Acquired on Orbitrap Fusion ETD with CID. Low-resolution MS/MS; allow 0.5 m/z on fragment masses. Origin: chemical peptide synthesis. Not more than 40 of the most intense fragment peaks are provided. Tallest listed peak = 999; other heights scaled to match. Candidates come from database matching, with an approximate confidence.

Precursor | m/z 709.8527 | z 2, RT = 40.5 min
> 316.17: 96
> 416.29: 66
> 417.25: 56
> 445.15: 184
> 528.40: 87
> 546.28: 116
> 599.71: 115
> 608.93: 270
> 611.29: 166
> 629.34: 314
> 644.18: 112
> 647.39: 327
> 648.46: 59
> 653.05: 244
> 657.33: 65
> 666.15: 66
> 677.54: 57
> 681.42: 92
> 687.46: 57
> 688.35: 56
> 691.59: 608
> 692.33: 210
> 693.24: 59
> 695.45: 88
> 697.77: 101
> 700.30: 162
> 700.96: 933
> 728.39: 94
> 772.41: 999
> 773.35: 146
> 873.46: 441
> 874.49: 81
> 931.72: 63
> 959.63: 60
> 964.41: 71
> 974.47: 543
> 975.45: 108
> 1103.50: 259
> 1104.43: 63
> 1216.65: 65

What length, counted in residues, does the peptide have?
13 amino acid residues.

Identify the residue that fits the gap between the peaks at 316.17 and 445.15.
Measured gap 128.98 versus residue mass 129.04: a match to glutamate (E).

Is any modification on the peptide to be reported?
No modification to report.

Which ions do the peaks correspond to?
ion	m/z
b3	316.17
y3	416.29
b4	445.15
b5-H2O	528.40
b5	546.28
y11 2+	608.93
b6-H2O	629.34
b6	647.39
b6 iso1	648.46
y6-H2O	657.33
precursor-H2O 2+	700.96
y7	772.41
y7 iso1	773.35
y8	873.46
y8 iso1	874.49
y9	974.47
y9 iso1	975.45
y10	1103.50
y10 iso1	1104.43
y11	1216.65

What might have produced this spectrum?
MALETTPTSAFLH, confident

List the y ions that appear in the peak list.
y3, y7, y8, y9, y10 and y11.

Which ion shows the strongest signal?
m/z 772.41 is due to y7, that is, the last 7 residues (PTSAFLH), charge 1+.

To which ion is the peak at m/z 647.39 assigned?
The peak at m/z 647.39 belongs to b6, i.e. the first 6 residues (MALETT), charge 1+.

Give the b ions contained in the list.
b3, b4, b5 and b6.